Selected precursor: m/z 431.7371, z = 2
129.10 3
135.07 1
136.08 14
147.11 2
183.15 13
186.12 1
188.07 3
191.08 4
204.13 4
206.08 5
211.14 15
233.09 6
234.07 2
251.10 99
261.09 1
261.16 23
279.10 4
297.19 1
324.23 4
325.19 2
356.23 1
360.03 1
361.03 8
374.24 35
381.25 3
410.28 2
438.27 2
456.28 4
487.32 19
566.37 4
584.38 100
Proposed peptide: DYPLLGGK - 0.99
PTMs: none | Mass error: +0.0 ppm | Stretches of unproven order: D1-Y2
Identified fragments: 129.10 y1-H2O, 136.08 Y immonium, 147.11 y1, 183.15 internal PL-CO, 186.12 y2-H2O, 204.13 y2, 211.14 internal PL, 251.10 a2, 261.16 y3, 279.10 b2, 324.23 internal PLL, 356.23 y4-H2O, 374.24 y4, 381.25 internal PLLG, 438.27 internal PLLGG, 487.32 y5, 584.38 y6

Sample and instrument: The study's record names Spodoptera frugiperda and Trichoplusia ni. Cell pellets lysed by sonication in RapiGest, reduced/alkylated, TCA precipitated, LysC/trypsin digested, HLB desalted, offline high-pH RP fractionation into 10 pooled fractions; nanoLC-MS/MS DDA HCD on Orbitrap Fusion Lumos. Recorded for this sample: strain: High Five; material: cells; extract: tryptic peptides, high pH reversed-phase prefractionated; method: MaxQuant Andromeda peak list, HCD FTMS. Protease used: trypsin. Where isotope peaks gave a fragment's charge, it was converted to its singly charged m/z.